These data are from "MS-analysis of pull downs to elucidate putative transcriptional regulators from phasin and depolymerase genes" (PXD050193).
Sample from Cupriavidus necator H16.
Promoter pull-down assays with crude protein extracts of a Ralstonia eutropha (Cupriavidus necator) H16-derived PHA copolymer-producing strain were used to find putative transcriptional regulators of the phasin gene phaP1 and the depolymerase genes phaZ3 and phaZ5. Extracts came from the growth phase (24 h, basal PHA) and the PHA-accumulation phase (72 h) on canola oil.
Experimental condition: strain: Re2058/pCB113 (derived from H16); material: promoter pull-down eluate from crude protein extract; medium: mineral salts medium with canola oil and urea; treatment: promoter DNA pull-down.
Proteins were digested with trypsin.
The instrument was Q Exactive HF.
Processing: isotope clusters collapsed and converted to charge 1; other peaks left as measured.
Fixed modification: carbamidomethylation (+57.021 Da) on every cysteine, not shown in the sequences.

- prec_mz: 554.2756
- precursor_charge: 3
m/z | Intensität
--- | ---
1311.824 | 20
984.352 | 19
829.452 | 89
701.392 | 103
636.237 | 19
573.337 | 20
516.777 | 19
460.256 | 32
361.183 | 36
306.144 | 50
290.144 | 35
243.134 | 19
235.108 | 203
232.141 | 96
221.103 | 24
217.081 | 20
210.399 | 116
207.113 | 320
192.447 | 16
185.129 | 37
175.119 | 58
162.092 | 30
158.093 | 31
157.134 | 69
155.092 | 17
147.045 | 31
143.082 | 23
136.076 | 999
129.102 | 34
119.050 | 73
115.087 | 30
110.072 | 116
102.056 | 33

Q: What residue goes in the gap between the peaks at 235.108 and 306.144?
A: A difference of 71.036 is observed; it matches alanine (A), residue mass 71.037.

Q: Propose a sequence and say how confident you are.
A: YAALEM[+15.9949]HQGALVEGR (confidence 99%)

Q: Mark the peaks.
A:
102.06 immonium E
110.07 immonium H
115.09 internal AA-CO
136.08 immonium Y
143.08 internal AA
157.13 internal AL-CO
158.09 y1-NH3
175.12 y1
185.13 internal AL
207.11 a2
232.14 y2
235.11 b2
243.13 internal LE
306.14 b3
361.18 y3
460.26 y4
573.34 y5
701.39 y7
829.45 y8

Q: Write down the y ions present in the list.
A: y1, y2, y3, y4, y5, y7 and y8.

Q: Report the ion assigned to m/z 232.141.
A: Assignment for m/z 232.141: y2, i.e. the last 2 residues (GR), charge 1+.